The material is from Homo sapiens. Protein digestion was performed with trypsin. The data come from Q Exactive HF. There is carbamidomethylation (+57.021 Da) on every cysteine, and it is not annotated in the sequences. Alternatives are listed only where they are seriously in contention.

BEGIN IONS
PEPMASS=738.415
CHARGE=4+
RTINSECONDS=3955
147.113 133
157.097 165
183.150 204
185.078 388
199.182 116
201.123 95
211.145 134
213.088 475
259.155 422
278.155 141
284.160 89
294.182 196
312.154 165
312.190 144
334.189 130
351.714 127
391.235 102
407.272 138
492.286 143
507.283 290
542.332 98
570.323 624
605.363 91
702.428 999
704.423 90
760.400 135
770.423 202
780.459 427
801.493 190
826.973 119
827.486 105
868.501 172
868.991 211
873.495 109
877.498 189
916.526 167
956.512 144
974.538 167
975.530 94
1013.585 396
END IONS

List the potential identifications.
* KASSPVPLPPVTHLDLTPSPDVPLTIMK - 0.99

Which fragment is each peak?
y(1) at 147.113; y(2) at 278.155; y(3) at 391.235; y(4) at 492.286; y(5) at 605.363; y(6) at 702.428; y(6)(2+) at 351.714; y(7) at 801.493; y(8) at 916.526; y(9) at 1013.585; y(9)(2+) at 507.283; b(6) at 570.323; b(7)(2+) at 334.189; b(8) at 780.459; b(9) at 877.498; b(15)(2+) at 770.423; b(16)(2+) at 826.973; y(5)-H2O(2+) at 294.182; b(17)-H2O(2+) at 868.501; b(17)-NH3(2+) at 868.991; a(6) at 542.332; int(PL-CO) at 183.150; int(VT) at 201.123; int(PL) at 211.145; int(PD) at 213.088; int(SPV) at 284.160; int(PDV) at 312.154; int(LTP) at 312.190

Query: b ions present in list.
b6, b7, b8, b9, b15 and b16.

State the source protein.
Legumain (LGMN, Q99538), residues 289 to 316.

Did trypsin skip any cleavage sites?
Total missed: 1 (after K1).